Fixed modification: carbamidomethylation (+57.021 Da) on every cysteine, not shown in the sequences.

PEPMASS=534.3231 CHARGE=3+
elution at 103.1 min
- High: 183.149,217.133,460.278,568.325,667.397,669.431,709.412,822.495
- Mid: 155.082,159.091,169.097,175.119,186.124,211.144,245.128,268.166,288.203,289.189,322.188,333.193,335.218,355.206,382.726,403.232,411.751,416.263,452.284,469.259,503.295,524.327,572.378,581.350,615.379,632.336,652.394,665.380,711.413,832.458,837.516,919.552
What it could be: {"LAHFVVPPAPGLLAAK": "99%"}
Monoisotopic mass: 1599.9501 Da
Matched intensity: 30%
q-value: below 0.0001
From protein: Glyoxalase/bleomycin resistance protein/dihydroxybiphenyl dioxygenase (Rmet_5200, Q1LCR7)
Residues: 161-176
Neutral mass: 1599.947 Da
Peak identities: y_3 (289.189) | y_6 (572.378) | y_7 (669.431) | y_7^2+ (335.218) | y_9 (837.516) | b_3 (322.188) | b_4 (469.259) | b_5 (568.325) | b_6 (667.397) | b_7^2+ (382.726) | y_7-17 (652.394) | int(PGL) (268.166) | int(PGLLA) (452.284)
Apparently also in the isolation window: GWSQEALSLESGLAR/3 at m/z 535.27, with y_1 (175.119) | y_4 (416.263) | y_5 (503.295) | y_6 (632.336) | y_8 (832.458)

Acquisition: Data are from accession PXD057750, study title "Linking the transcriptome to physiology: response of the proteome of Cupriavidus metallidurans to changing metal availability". Source organism: Cupriavidus metallidurans CH34. Cleavage enzyme: trypsin. The measurements used Orbitrap Exploris 480 as the mass spectrometer and HCD for fragmentation.